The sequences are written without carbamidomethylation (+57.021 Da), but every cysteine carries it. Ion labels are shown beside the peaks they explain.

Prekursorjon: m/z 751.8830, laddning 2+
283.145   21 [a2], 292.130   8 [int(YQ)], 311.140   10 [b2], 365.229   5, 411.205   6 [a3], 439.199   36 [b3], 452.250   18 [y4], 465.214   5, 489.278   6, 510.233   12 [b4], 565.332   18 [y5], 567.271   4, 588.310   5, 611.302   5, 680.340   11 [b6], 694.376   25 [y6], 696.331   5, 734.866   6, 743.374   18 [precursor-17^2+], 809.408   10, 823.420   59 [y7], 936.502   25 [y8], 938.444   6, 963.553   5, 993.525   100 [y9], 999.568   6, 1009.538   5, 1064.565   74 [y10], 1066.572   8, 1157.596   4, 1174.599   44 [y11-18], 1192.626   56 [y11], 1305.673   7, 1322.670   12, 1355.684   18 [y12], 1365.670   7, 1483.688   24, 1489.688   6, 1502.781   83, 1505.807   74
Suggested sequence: FYQAGLEELSFAK
Certainty: 99%
Not ruled out: none close
Modifications: none; Molecular formula: C71H103N15O21; Monoisotopic mass: 1501.7453 Da; Precursor mass error: +4.1 ppm; Stretches of unproven order: S10-K13

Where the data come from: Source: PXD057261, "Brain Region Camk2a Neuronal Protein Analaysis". The origin of the sample is Mus musculus. Sample details: extract: BONCAT-labelled protein enrichment (DBCO beads). Protein digestion was performed with trypsin. Recorded on timsTOF Pro.